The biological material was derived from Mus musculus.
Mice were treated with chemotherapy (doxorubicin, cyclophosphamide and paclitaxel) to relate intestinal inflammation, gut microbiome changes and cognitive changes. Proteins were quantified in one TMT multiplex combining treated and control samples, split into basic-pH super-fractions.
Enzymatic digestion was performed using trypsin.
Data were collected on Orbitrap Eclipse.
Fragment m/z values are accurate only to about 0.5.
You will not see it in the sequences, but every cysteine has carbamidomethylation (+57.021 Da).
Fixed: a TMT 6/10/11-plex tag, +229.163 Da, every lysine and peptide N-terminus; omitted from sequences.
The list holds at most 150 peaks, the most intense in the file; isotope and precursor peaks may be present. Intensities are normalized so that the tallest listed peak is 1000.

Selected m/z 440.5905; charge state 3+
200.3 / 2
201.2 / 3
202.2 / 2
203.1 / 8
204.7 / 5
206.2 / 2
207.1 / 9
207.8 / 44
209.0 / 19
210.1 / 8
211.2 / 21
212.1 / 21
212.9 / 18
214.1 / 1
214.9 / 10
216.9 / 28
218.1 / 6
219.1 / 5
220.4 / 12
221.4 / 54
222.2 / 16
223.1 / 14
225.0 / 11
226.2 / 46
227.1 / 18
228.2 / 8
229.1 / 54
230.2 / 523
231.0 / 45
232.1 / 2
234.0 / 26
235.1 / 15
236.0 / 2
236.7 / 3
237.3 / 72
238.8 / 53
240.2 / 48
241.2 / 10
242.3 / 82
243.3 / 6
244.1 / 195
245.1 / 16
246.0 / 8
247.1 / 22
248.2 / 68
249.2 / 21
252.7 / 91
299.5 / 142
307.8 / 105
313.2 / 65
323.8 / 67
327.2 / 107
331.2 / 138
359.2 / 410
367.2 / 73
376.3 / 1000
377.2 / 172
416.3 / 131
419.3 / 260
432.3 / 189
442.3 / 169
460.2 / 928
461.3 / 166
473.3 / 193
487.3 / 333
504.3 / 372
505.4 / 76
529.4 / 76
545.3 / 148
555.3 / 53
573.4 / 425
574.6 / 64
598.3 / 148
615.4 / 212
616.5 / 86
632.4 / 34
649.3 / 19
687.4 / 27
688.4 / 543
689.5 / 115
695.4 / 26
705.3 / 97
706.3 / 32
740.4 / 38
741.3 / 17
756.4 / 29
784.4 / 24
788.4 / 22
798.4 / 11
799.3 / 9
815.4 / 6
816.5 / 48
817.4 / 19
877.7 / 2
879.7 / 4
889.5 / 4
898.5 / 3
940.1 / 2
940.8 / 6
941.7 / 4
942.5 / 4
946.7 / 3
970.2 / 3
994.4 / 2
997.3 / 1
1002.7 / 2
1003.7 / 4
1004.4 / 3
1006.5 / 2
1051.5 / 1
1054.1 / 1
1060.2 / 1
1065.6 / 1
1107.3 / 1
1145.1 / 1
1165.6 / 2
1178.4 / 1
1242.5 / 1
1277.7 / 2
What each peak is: y2++ = 252.7 | a1+ = 331.2 | b1+ = 359.2 | y1+ = 376.3 | y1+ isotope = 377.2 | a2+ = 432.3 | b2+ = 460.2 | b2+ isotope = 461.3 | y2-NH3+ = 487.3 | y2+ = 504.3 | y2+ isotope = 505.4 | a3+ = 545.3 | b3-H2O+ = 555.3 | b3+ = 573.4 | b3+ isotope = 574.6 | y3-NH3+ = 615.4 | y3-NH3+ isotope = 616.5 | y3+ = 632.4 | b4+ = 688.4 | b4+ isotope = 689.5 | b5+ = 816.5 | b5+ isotope = 817.4
Peptide call: ETLDQQK [99%]
Modifications: only the fixed ones
Elemental formula: C51[13C]8H100N12[15N]2O19
Monoisotopic mass: 1318.7498 Da
Error: -0.1 ppm
Share of listed intensity explained: 61%
Bonds covered: 6 of 6
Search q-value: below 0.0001
Protein: Coatomer subunit alpha (Copa, Q8CIE6)
Protein positions: 1076-1082
Species: Mus musculus
Precursor neutral mass: 1318.750 Da
Order taken from the database: none